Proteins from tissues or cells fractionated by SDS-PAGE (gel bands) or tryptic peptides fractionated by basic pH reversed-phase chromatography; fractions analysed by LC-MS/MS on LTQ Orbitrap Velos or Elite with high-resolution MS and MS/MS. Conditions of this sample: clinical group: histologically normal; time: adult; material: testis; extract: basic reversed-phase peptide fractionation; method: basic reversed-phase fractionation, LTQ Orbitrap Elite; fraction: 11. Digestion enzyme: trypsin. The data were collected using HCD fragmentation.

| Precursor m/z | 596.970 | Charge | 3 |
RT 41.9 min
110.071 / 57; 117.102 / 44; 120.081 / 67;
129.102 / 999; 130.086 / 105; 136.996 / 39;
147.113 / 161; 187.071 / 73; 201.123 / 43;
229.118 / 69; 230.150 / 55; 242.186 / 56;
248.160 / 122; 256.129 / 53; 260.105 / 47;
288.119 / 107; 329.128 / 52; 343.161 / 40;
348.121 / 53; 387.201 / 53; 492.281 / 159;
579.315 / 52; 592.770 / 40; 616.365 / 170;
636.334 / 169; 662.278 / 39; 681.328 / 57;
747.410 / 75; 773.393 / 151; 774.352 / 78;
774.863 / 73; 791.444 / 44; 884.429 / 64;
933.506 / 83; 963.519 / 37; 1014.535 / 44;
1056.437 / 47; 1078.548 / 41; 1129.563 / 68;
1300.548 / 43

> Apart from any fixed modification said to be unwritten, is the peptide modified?
Negative.

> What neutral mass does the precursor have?
It comes to 1787.888 Da, via (m/z − 1.00728) × 3.

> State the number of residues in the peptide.
Number of residues: 16.

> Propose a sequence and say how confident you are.
1) LKGETMDLQHGSPFTK 99%

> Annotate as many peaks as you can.
110.071 -> H immonium, 120.081 -> F immonium, 129.102 -> y1-18, 130.086 -> y1-17, 147.113 -> y1, 230.150 -> y2-18, 242.186 -> b2, 248.160 -> y2, 288.119 -> int(GET), 348.121 -> int(TMD), 387.201 -> y7^2, 492.281 -> y4, 579.315 -> y5, 636.334 -> y6, 681.328 -> y12^2, 773.393 -> y7, 884.429 -> y8-17, 1014.535 -> y9, 1129.563 -> y10

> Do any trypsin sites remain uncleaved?
The enzyme failed to cut after K2, giving a count of 1.